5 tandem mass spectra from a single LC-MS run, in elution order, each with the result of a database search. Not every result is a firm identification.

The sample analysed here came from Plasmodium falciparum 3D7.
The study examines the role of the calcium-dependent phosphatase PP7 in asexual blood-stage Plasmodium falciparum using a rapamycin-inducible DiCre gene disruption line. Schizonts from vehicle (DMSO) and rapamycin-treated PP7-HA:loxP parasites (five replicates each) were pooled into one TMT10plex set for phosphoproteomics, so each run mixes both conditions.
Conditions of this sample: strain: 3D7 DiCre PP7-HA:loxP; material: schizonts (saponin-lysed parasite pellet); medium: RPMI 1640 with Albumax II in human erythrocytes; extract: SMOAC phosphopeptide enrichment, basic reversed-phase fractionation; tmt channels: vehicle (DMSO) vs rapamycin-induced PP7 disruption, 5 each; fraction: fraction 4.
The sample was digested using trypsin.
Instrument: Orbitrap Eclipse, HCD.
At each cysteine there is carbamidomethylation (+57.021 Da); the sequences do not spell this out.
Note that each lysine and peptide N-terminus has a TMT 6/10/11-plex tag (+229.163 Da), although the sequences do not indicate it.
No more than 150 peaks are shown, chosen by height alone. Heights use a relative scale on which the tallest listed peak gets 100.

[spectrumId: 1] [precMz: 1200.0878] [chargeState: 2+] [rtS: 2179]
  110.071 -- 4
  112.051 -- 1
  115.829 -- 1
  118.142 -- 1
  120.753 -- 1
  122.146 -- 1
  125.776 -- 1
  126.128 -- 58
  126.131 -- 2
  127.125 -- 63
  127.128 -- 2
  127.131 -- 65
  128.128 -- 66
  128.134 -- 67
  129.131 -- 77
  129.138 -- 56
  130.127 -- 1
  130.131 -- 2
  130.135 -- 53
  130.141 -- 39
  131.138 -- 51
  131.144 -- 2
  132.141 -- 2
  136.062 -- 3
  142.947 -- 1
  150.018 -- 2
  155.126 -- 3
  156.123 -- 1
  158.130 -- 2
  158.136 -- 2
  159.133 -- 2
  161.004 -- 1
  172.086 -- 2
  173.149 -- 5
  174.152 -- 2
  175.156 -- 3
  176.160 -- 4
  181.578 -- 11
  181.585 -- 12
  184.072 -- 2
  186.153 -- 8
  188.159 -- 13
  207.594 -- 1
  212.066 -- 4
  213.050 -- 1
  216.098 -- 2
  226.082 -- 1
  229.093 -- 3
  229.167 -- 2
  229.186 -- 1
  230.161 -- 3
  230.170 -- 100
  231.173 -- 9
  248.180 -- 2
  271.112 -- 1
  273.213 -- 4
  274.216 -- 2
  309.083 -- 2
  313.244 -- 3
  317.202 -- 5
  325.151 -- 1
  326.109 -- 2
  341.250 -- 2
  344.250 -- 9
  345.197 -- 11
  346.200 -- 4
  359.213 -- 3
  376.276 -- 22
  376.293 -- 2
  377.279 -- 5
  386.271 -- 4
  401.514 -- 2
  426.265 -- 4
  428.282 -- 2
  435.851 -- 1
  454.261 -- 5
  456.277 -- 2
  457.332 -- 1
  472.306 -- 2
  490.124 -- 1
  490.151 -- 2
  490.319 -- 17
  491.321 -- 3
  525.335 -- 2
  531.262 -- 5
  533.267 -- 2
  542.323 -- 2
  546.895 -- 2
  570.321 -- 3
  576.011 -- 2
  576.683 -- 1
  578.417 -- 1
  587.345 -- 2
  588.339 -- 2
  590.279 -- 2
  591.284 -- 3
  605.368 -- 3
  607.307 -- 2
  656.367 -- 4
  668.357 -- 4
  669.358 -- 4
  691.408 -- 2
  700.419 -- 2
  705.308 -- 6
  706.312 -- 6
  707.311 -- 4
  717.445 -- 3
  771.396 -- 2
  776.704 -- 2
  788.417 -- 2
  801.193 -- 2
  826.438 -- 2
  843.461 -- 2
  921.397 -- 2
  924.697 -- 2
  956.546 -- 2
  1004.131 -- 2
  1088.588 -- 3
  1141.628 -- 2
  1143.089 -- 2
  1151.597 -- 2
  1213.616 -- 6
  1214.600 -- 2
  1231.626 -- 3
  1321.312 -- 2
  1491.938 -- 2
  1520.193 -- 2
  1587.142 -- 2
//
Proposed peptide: RSNSNT(+79.97)INDQNENINK, 85%
Fragment assignments: 126.13 reporter, 126.13 reporter, 127.13 reporter, 127.13 reporter, 127.13 reporter, 128.13 reporter, 128.13 reporter, 129.13 reporter, 129.14 reporter, 130.13 reporter, 130.13 reporter, 130.14 reporter, 130.14 reporter, 131.14 reporter, 131.14 reporter, 132.14 reporter iso1, 230.17 intact tag, 231.17 intact tag iso1, 376.28 y1, 377.28 y1 iso1, 386.27 b1, 456.28 b2-NH3, 472.31 y2-H2O, 490.32 y2, 491.32 y2 iso1, 570.32 b3-NH3, 587.35 b3, 607.31 b9-H3PO4²⁺, 656.37 b4-H2O, 700.42 y4-NH3, 717.45 y4, 771.40 b5-NH3, 788.42 b5, 1088.59 y7, 1213.62 b9-H3PO4

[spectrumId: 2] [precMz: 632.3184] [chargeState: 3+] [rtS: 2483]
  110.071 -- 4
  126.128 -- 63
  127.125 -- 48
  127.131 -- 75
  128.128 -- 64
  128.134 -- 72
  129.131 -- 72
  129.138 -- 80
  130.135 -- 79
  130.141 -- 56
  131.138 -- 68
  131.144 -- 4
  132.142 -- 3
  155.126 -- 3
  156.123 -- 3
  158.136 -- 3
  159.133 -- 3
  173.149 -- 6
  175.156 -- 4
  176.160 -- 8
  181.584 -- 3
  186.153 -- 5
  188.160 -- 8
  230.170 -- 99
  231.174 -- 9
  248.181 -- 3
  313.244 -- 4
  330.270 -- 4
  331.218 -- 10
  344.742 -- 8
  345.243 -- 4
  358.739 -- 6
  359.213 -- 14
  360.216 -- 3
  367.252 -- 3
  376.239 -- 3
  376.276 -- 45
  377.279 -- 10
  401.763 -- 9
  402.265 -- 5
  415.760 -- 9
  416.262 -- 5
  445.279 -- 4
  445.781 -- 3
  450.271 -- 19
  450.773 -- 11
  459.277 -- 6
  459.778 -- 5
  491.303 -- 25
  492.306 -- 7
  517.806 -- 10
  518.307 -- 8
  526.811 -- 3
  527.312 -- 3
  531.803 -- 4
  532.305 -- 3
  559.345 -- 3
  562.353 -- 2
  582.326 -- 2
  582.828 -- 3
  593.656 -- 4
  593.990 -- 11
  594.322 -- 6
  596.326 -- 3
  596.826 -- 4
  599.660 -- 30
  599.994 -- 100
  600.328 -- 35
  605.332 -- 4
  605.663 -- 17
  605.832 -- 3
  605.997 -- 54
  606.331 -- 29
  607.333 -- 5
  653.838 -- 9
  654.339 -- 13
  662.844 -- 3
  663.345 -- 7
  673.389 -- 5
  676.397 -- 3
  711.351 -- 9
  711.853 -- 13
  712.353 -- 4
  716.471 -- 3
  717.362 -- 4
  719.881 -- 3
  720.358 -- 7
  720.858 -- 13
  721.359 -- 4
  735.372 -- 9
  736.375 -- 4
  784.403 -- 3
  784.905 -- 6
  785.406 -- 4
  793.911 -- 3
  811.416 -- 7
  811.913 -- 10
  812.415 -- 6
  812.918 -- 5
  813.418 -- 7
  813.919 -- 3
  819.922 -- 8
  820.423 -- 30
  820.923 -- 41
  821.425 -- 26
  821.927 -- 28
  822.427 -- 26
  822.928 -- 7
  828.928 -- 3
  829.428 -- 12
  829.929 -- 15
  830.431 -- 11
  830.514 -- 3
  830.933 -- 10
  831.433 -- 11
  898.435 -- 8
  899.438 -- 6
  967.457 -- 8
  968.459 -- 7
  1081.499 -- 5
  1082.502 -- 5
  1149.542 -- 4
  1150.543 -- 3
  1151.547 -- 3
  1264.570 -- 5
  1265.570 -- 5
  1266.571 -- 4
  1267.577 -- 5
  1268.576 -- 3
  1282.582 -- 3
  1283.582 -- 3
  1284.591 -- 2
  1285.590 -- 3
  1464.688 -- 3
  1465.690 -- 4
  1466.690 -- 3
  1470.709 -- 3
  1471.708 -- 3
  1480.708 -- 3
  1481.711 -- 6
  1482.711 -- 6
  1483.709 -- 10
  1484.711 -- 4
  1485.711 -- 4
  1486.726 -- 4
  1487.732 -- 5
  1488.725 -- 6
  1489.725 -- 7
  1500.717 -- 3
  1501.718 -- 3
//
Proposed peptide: EKNS(+79.97)YEDDK, 99%
Fragment assignments: 126.13 reporter, 127.13 reporter, 127.13 reporter, 128.13 reporter, 128.13 reporter, 129.13 reporter, 129.14 reporter, 130.14 reporter, 130.14 reporter, 131.14 reporter, 131.14 reporter, 132.14 reporter iso1, 230.17 intact tag, 231.17 intact tag iso1, 331.22 a1, 358.74 b2²⁺, 359.21 b1, 360.22 b1 iso1, 376.28 y1, 377.28 y1 iso1, 415.76 b3²⁺, 416.26 b3²⁺ iso1, 450.27 b4-H3PO4²⁺, 450.77 b4-H3PO4²⁺ iso1, 491.30 y2, 492.31 y2 iso1, 531.80 b5-H3PO4²⁺, 532.31 b5-H3PO4²⁺ iso1, 596.33 b6-H3PO4²⁺, 596.83 b6-H3PO4²⁺ iso1, 599.66 precursor-H3PO4³⁺, 653.84 b7-H3PO4²⁺, 654.34 b7-H3PO4²⁺ iso1, 711.35 b8-H3PO4²⁺, 711.85 b8-H3PO4²⁺ iso1, 712.35 b8-H3PO4²⁺ iso2, 716.47 b2, 717.36 y4-H2O, 719.88 y8-H3PO4²⁺, 735.37 y4, 736.38 y4 iso1, 830.51 b3, 898.44 y5, 899.44 y5 iso1, 967.46 y6-H3PO4, 968.46 y6-H3PO4 iso1, 1081.50 y7-H3PO4, 1082.50 y7-H3PO4 iso1

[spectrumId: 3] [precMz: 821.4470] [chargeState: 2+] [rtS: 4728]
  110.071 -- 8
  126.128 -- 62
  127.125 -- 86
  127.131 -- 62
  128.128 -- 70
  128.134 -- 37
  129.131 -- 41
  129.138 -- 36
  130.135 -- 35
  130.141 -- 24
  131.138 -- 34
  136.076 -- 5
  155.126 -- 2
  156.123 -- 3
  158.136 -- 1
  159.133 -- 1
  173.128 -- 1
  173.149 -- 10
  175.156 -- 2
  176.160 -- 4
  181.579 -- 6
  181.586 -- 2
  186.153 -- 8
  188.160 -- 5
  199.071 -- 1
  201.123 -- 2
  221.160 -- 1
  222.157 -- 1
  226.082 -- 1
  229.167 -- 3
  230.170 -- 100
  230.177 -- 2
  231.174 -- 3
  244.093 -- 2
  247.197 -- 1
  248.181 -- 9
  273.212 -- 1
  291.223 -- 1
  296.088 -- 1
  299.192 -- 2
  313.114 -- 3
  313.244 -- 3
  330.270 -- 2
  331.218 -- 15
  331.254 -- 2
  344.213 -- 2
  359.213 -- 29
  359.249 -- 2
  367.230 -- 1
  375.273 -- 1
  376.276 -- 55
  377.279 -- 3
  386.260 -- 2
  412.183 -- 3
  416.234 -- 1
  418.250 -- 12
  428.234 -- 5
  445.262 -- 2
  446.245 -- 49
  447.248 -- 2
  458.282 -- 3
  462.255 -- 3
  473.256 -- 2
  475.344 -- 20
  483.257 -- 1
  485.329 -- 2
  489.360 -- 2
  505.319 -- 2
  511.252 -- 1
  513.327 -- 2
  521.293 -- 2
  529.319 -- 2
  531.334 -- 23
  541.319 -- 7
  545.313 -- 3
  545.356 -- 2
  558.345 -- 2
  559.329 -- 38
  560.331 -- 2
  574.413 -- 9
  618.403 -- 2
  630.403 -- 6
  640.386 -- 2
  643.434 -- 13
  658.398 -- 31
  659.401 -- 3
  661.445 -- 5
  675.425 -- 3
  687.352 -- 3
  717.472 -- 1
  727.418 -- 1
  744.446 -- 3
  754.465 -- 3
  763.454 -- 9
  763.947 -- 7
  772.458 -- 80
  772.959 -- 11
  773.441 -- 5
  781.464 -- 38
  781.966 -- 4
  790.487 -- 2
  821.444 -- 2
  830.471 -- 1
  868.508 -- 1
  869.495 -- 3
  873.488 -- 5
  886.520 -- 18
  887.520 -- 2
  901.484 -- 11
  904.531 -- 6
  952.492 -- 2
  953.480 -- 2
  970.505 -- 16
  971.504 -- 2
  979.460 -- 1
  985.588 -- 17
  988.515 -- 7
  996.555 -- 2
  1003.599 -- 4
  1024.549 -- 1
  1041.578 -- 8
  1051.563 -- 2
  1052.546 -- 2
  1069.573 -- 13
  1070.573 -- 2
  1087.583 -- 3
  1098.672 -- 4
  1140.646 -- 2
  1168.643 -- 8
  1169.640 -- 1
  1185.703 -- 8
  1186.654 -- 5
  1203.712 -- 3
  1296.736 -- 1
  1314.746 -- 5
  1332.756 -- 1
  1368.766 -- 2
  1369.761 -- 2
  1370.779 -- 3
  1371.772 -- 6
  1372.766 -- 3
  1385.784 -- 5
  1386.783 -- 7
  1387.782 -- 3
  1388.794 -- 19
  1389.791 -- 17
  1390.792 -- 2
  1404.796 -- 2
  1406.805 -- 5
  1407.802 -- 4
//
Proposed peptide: ESIVNES(+79.97)VVK, 99%
Fragment assignments: 126.13 reporter, 127.13 reporter, 127.13 reporter, 128.13 reporter, 128.13 reporter, 129.13 reporter, 129.14 reporter, 130.14 reporter, 130.14 reporter, 131.14 reporter, 173.13 int(SI-CO), 201.12 int(SI), 226.08 int(NE-H2O), 230.17 intact tag, 231.17 intact tag iso1, 244.09 int(NE), 331.22 a1, 359.21 b1, 359.25 y1-NH3, 376.28 y1, 377.28 y1 iso1, 418.25 a2, 428.23 b2-H2O, 446.25 b2, 447.25 b2 iso1, 475.34 y2, 531.33 a3, 541.32 b3-H2O, 559.33 b3, 560.33 b3 iso1, 574.41 y3, 630.40 a4, 640.39 b4-H2O, 643.43 y4-H3PO4, 658.40 b4, 659.40 b4 iso1, 772.46 precursor-H3PO4²⁺, 772.96 precursor-H3PO4²⁺ iso1, 821.44 precursor²⁺, 873.49 a6, 886.52 y6-H3PO4, 887.52 y6-H3PO4 iso1, 901.48 b6, 970.51 b7-H3PO4, 971.50 b7-H3PO4 iso1, 985.59 y7-H3PO4, 1069.57 b8-H3PO4, 1070.57 b8-H3PO4 iso1, 1098.67 y8-H3PO4, 1168.64 b9-H3PO4, 1169.64 b9-H3PO4 iso1, 1185.70 y9-H3PO4

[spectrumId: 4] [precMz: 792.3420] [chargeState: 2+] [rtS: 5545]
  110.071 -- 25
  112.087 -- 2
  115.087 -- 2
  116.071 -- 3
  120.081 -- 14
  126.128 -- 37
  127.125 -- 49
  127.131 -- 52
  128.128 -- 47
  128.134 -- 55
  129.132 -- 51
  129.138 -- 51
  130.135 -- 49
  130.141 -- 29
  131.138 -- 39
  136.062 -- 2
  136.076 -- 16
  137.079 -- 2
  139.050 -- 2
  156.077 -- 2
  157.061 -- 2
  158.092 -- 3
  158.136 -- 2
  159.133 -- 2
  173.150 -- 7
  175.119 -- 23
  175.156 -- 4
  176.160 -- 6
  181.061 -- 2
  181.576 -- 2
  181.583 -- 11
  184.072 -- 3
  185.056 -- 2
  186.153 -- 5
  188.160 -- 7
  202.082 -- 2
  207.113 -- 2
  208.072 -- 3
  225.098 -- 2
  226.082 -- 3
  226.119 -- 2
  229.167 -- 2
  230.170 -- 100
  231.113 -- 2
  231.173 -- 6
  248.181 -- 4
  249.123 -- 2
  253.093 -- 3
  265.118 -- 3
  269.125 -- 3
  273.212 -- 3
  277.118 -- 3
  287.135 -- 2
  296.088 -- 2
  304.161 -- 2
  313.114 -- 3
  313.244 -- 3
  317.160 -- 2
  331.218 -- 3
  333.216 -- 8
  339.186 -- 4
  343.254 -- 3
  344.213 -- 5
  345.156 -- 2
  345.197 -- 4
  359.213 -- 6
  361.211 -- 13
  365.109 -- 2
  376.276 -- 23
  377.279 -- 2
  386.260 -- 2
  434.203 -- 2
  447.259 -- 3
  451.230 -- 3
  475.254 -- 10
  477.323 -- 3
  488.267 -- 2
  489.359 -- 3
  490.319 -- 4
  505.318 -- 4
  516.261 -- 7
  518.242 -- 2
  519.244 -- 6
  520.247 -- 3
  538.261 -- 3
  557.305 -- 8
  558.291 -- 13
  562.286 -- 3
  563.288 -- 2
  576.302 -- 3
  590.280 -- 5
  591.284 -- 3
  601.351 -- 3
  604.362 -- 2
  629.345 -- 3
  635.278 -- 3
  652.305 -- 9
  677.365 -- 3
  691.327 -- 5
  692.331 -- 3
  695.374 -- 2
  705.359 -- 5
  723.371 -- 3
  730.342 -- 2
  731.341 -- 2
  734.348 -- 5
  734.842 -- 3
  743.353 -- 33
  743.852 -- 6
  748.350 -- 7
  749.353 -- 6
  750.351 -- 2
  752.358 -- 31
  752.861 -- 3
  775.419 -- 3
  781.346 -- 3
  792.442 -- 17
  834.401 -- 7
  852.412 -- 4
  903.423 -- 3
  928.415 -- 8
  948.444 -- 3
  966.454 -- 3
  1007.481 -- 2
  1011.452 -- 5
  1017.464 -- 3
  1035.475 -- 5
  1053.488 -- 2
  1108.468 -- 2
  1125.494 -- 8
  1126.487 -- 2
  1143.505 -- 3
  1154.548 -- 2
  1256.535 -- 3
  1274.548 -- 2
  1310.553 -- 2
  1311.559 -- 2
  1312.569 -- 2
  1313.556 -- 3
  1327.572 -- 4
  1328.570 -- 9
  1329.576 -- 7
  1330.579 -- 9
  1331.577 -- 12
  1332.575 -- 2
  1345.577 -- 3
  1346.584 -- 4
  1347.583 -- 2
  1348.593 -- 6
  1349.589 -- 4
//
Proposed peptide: MNT(+79.97)FENSFER, 99%
Fragment assignments: 112.09 imm(R-NH3), 120.08 imm(F), 126.13 reporter, 127.13 reporter, 127.13 reporter, 128.13 reporter, 128.13 reporter, 129.13 reporter, 129.14 reporter, 130.14 reporter, 130.14 reporter, 131.14 reporter, 158.09 y1-NH3, 175.12 y1, 230.17 intact tag, 231.17 intact tag iso1, 287.14 y2-NH3, 304.16 y2, 333.22 a1, 361.21 b1, 434.20 y3-NH3, 447.26 a2, 451.23 y3, 475.25 b2, 520.25 y4-H2O, 538.26 y4, 558.29 b3-H3PO4, 635.28 y5-NH3, 652.31 y5, 705.36 b4-H3PO4, 743.35 precursor-H3PO4²⁺, 743.85 precursor-H3PO4²⁺ iso1, 781.35 y6, 834.40 b5-H3PO4, 928.42 y7, 948.44 b6-H3PO4, 1011.45 y8-H3PO4, 1035.48 b7-H3PO4, 1125.49 y9-H3PO4

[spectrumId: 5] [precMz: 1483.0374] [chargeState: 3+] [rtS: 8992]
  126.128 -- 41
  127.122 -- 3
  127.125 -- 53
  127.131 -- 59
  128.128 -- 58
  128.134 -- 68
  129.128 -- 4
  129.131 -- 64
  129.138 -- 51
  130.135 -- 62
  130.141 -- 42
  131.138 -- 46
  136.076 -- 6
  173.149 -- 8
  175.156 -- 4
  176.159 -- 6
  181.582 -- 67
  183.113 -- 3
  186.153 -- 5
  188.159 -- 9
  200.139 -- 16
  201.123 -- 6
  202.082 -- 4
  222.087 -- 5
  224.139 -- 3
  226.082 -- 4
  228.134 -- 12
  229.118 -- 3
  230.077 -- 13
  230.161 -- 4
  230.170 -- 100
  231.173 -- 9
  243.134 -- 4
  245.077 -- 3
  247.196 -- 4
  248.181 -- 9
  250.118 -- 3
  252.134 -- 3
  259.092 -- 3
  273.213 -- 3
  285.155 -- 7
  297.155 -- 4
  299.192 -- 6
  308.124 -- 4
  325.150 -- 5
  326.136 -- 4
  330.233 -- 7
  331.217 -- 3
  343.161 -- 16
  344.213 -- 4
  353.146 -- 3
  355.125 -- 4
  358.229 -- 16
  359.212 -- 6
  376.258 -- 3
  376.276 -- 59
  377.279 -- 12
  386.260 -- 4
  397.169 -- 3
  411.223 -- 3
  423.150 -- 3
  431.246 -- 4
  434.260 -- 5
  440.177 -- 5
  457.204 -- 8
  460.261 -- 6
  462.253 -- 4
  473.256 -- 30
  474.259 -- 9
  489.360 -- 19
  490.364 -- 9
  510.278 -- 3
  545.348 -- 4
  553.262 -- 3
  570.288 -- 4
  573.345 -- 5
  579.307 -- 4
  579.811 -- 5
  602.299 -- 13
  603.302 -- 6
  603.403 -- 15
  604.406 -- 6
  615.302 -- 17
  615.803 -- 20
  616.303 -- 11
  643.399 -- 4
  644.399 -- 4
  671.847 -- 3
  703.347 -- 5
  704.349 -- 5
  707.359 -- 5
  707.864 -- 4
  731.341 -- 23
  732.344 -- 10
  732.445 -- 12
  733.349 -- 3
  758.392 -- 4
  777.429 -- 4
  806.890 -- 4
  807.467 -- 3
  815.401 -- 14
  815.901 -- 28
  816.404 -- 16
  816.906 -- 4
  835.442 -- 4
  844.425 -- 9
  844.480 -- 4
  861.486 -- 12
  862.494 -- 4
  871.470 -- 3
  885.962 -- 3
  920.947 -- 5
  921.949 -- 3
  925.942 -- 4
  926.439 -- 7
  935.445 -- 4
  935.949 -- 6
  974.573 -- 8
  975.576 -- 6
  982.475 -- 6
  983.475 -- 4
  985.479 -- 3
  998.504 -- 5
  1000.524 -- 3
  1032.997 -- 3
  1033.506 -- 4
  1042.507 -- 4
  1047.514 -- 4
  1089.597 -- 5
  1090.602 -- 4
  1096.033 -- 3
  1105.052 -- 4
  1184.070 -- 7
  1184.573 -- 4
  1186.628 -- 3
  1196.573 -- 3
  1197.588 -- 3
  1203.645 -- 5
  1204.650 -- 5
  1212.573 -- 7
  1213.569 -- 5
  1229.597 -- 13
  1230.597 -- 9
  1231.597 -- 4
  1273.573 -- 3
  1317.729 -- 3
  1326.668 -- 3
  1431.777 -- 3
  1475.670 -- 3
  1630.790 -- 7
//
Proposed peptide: QDEEIRNDIATDS(+79.97)S(+79.97)TVNGININDININDIEENIK, 35%; or QDEEIRNDIATDSS(+79.97)T(+79.97)VNGININDININDIEENIK, 35%; or QDEEIRNDIATDS(+79.97)ST(+79.97)VNGININDININDIEENIK, 25%
Fragment assignments (top candidate): 126.13 reporter, 127.12 reporter, 127.13 reporter, 127.13 reporter, 128.13 reporter, 128.13 reporter, 129.13 reporter, 129.13 reporter, 129.14 reporter, 130.14 reporter, 130.14 reporter, 131.14 reporter, 230.17 intact tag, 231.17 intact tag iso1, 285.16 int(NGI), 330.23 a1, 343.16 int(NDI), 358.23 b1, 376.28 y1, 377.28 y1 iso1, 431.25 y5²⁺, 457.20 int(NIND), 473.26 b2, 474.26 b2 iso1, 489.36 y2, 490.36 y2 iso1, 602.30 b3, 603.30 b3 iso1, 603.40 y3, 604.41 y3 iso1, 615.30 b8²⁺, 615.80 b8²⁺ iso1, 616.30 b8²⁺ iso2, 671.85 b9²⁺, 703.35 a4, 707.36 b10²⁺, 707.86 b10²⁺ iso1, 731.34 b4, 732.34 b4 iso1, 732.45 y4, 733.35 b4 iso2, 806.89 b12-NH3²⁺, 815.40 b12²⁺, 844.43 b5, 861.49 y5, 862.49 y5 iso1, 974.57 y6, 975.58 y6 iso1, 1000.52 b6, 1089.60 y7, 1090.60 y7 iso1, 1203.65 y8, 1204.65 y8 iso1, 1212.57 b8-NH3, 1213.57 b8-NH3 iso1, 1229.60 b8, 1230.60 b8 iso1, 1231.60 b8 iso2